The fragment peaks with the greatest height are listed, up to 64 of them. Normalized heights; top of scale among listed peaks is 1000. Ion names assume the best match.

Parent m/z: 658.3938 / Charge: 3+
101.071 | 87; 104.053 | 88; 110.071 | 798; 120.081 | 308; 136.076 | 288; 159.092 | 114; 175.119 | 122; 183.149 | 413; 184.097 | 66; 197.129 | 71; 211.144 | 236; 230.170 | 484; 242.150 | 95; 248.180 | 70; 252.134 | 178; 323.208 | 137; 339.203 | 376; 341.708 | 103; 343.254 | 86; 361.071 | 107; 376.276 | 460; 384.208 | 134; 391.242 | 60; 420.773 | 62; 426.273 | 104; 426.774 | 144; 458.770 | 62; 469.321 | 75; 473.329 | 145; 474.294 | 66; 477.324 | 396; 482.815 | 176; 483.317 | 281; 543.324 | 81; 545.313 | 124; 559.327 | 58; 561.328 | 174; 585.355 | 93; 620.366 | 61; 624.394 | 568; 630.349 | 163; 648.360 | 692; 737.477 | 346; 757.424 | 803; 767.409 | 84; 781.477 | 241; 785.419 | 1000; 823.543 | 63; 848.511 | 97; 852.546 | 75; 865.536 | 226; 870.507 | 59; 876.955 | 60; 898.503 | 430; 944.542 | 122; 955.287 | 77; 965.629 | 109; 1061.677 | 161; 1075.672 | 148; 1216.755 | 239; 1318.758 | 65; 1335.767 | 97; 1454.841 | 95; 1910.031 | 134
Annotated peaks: 376.276 [y1+ +K[TMT6plex]] | 477.324 [y2+ +T] | 624.394 [y3+ +F] | 737.477 [y4+ +I] | 865.536 [y5+ +Q] | 1075.672 [y7+ +PI] | 343.254 [b1+ +[TMT6plex]-L] | 474.294 [b2+ +M] | 561.328 [b3+ +S] | 648.360 [b4+ +S] | 785.419 [b5+ +H] | 898.503 [b6+ +L] | 848.511 [y5-NH3+] | 630.349 [b4-H2O+] | 767.409 [b5-H2O+] | 384.208 [b5-H2O++] | 620.366 [a4+] | 757.424 [a5+] | 870.507 [a6+] | 183.149 [LP-CO internal] | 211.144 [LP internal] | 242.150 [IQ internal] | 339.203 [PIQ internal] | 101.071 [Q immonium] | 104.053 [M immonium] | 110.071 [H immonium] | 120.081 [F immonium] | 230.170 [whole tag]
Best match: [TMT6plex]-LMSSHLPIQIFTK[TMT6plex] - 0.99
Mods: a TMT 6/10/11-plex tag on the N-terminus and a TMT 6/10/11-plex tag on K13 | Elemental formula: C86[13C]8H155N19[15N]2O22S | Intensity explained: 68% | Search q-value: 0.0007 | From protein: Sulfotransferase 2B1 (SULT2B1, O00204) | Position in protein: 121-133 | Taxon: Homo sapiens | Precursor neutral mass: 1972.160 Da | Order not fixed by the main ion series: P7-I8

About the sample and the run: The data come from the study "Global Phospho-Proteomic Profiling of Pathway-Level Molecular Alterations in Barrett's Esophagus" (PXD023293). The sample was prepared from Homo sapiens. The sample: material: esophageal biopsy; multiplexed: Barrett's esophagus, paired adjacent normal and non-Barrett's control biopsies. Proteolysis was carried out with trypsin. Instrument: Q Exactive HF-X. Multiply charged fragments may be listed at their singly charged m/z, since the data were charge-deconvoluted.